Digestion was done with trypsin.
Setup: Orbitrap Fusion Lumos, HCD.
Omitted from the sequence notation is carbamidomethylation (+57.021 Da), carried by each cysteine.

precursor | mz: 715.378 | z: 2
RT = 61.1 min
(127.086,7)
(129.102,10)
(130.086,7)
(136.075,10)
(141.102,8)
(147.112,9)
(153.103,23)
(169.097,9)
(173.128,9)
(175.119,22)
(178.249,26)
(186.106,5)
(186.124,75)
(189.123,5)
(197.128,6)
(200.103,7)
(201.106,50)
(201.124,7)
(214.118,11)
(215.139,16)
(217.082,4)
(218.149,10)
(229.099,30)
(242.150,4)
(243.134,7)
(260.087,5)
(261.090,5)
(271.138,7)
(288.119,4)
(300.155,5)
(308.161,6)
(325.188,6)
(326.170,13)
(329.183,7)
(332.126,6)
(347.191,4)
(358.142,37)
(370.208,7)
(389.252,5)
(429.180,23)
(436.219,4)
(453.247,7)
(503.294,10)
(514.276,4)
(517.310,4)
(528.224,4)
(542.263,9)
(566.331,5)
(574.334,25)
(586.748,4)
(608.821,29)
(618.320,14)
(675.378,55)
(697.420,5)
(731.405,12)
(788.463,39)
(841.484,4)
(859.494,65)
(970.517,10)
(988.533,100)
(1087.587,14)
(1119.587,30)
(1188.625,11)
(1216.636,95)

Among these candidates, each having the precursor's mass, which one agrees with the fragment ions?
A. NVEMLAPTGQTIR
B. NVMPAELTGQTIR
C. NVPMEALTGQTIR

Selected: C, NVPMEALTGQTIR. The matched b and y ions number 9 for A, 10 for B and 12 for C.

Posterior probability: 0.99
Peak identities:
175.12	y1
186.12	a2
197.13	internal-VP
201.11	internal-PM-CO
214.12	b2
215.14	internal-LT
229.10	internal-PM
261.09	internal-ME
329.18	y6-H2O++
332.13	internal-MEA
358.14	internal-PME
389.25	y3
429.18	internal-PMEA
517.31	y4
542.26	internal-PMEAL
574.33	y5
608.82	y11++
675.38	y6
788.46	y7
841.48	y8-H2O
859.49	y8
988.53	y9
1119.59	y10
1216.64	y11
Probable co-eluting peptide: ELTVEQIDTINR, charge 2, m/z 715.88; its peaks: b2 243.13, y4 503.29, y5 618.32, y6 731.41, y10 1188.63